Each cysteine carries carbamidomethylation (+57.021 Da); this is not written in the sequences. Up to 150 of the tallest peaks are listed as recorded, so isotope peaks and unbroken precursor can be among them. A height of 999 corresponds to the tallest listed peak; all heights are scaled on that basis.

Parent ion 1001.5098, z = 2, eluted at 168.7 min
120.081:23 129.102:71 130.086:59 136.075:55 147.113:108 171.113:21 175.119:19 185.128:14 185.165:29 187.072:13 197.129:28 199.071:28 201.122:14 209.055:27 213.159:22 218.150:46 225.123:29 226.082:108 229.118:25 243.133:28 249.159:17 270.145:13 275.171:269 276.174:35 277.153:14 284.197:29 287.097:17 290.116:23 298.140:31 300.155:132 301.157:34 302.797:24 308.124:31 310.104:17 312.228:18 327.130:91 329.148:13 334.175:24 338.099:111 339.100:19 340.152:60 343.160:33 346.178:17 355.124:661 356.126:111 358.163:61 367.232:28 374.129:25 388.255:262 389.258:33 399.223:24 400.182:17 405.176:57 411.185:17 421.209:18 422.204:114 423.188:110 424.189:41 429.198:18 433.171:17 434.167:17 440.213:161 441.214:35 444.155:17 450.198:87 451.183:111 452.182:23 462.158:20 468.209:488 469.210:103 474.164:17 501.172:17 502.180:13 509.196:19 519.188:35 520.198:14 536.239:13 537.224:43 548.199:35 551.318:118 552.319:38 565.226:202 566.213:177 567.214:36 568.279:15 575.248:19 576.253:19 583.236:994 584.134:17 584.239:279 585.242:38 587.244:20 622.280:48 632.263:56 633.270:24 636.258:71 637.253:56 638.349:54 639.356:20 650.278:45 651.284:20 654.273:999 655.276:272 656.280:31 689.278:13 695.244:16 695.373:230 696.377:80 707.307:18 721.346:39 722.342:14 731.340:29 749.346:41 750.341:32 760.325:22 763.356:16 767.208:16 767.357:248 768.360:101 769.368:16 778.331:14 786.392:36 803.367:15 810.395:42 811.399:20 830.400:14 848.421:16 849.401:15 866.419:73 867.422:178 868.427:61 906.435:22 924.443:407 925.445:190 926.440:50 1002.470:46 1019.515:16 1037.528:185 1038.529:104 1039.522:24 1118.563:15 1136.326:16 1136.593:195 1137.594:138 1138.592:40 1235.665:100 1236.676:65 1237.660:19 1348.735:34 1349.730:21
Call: [-17.0265]-QNELDALVVIGGDGSYLGAK (confident)
Modifications: cyclisation to pyroglutamate on the N-terminus
Calculated mass: 2001.0055 Da
Explained intensity: 86%
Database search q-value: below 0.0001
Protein match: ATP-dependent 6-phosphofructokinase (pfkA, B4F159)
Position in protein: 95-114
Protein's organism: Proteus mirabilis
Precursor neutral mass: 2001.005 Da
Annotation: {"147.113": "y1", "218.150": "y2", "275.171": "y3", "388.255": "y4", "551.318": "y5", "638.349": "y6", "695.373": "y7", "810.395": "y8", "867.422": "y9", "924.443": "y10", "1037.528": "y11", "1136.593": "y12", "1235.665": "y13", "1348.735": "y14", "226.082": "b2", "355.124": "b3", "468.209": "b4", "583.236": "b5", "654.273": "b6", "767.357": "b7", "866.419": "b8", "129.102": "y1-H2O", "130.086": "y1-NH3", "201.122": "y2-NH3", "906.435": "y10-H2O", "1019.515": "y11-H2O", "209.055": "b2-NH3", "338.099": "b3-NH3", "450.198": "b4-H2O", "451.183": "b4-NH3", "565.226": "b5-H2O", "566.213": "b5-NH3", "636.258": "b6-H2O", "749.346": "b7-H2O", "848.421": "b8-H2O", "849.401": "b8-NH3", "1118.563": "b11-NH3", "327.130": "a3", "440.213": "a4", "171.113": "internal-IG", "185.128": "internal-AL", "185.165": "internal-LV-CO", "187.072": "internal-DA", "213.159": "internal-LV", "225.123": "internal-EL-H2O", "229.118": "internal-LD", "243.133": "internal-EL", "249.159": "internal-YL-CO", "277.153": "internal-YL", "284.197": "internal-ALV", "287.097": "internal-GGDG", "290.116": "internal-GSY-H2O", "300.155": "internal-LDA", "308.124": "internal-GSY", "312.228": "internal-LVV", "334.175": "internal-YLG", "340.152": "internal-ELD-H2O", "343.160": "internal-IGGD", "358.163": "internal-ELD", "399.223": "internal-DALV", "421.209": "internal-GSYL", "429.198": "internal-ELDA", "136.075": "Y immonium", "276.174": "y3 isotope", "301.157": "internal-LDA isotope", "339.100": "b3-NH3 isotope", "356.126": "b3 isotope", "389.258": "y4 isotope", "441.214": "a4 isotope", "452.182": "b4-NH3 isotope", "469.210": "b4 isotope", "552.319": "y5 isotope", "567.214": "b5-NH3 isotope", "584.239": "b5 isotope", "585.242": "b5 2nd isotope", "639.356": "y6 isotope", "655.276": "b6 isotope", "656.280": "b6 2nd isotope", "696.377": "y7 isotope", "768.360": "b7 isotope", "769.368": "b7 2nd isotope", "811.399": "y8 isotope", "868.427": "y9 isotope", "925.445": "y10 isotope", "926.440": "y10 2nd isotope", "1038.529": "y11 isotope", "1137.594": "y12 isotope", "1138.592": "y12 2nd isotope", "1236.676": "y13 isotope", "1349.730": "y14 isotope"}

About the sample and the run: The study covers Candida albicans and Proteus mirabilis HI4320. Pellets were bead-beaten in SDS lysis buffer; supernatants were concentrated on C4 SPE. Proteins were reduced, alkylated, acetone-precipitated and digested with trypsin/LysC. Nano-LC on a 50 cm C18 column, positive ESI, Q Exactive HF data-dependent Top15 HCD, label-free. Experimental condition: strain: HI4320; medium: KBM cell culture medium; treatment: none (unconditioned medium); time: 5 h. Enzyme: trypsin. Instrument for these spectra: Q Exactive HF.